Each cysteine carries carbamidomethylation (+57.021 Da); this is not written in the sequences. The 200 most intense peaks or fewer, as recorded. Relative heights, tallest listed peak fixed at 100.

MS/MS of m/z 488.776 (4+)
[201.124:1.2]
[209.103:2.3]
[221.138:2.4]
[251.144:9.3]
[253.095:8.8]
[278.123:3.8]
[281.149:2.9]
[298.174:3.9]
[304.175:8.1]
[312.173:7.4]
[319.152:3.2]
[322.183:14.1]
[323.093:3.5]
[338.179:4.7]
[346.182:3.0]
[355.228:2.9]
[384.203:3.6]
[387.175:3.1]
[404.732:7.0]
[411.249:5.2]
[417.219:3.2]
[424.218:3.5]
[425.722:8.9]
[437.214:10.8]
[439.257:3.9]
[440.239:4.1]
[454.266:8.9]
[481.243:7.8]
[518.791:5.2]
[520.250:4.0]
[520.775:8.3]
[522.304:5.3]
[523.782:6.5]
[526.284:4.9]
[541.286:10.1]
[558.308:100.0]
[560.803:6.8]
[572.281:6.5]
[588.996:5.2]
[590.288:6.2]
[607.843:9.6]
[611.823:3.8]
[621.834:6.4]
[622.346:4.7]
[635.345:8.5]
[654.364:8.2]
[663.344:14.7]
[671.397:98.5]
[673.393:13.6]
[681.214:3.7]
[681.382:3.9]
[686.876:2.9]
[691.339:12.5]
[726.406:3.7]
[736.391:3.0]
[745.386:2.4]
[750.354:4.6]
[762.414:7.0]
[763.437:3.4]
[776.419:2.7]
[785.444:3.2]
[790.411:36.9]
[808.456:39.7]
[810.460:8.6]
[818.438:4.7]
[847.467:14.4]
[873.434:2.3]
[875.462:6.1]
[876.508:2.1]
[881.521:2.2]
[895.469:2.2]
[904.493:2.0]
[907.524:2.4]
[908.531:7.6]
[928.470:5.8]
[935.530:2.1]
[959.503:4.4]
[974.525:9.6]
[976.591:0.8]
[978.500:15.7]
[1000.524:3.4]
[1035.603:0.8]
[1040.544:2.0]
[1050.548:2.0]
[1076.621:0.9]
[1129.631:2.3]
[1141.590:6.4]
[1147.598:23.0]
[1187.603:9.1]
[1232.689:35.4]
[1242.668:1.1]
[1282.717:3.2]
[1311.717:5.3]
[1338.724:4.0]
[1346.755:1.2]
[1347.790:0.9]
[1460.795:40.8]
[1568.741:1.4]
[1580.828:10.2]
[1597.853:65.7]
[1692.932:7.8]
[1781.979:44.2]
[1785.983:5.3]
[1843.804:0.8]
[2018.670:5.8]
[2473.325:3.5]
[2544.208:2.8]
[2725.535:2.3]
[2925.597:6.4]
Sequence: GLALHDILT[Dehydrated]EVHLFVHR (probable)
Elemental formula: C91H142N26O22 | Theoretical neutral mass: 1951.0792 Da | Share of listed intensity explained: 57% | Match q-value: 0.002 | Taxon: Mus musculus | Order not fixed by the main ion series: G1-L2, A3-L4, L8-T9, H16-R17
Annotated peaks:
253.095 → internal HD
312.173 → y2+
355.228 → b4+
384.203 → internal FVH
404.732 → y6++
411.249 → y3+
437.214 → internal ALHD
439.257 → internal ILT[Dehydrated]E
454.266 → y7++
518.791 → y8++
541.286 → y4-NH3+
558.308 → y4+
607.843 → y10-H2O++
654.364 → y5-NH3+
671.397 → y5+
673.393 → y11++
762.414 → b14-H2O++
808.456 → y6+
847.467 → y14-NH3++
907.524 → y7+
1232.689 → y10+
1460.795 → y12+
1580.828 → y13-NH3+
1597.853 → y13+
1692.932 → y14-H2O+
1781.979 → y15+

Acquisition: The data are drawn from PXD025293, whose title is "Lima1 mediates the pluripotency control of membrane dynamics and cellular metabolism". The sample was sourced from Mus musculus. Proteolytic enzyme: trypsin. The instrument was timsTOF Pro. Fragment m/z values are singly charged equivalents where a charge could be assigned, and as recorded otherwise.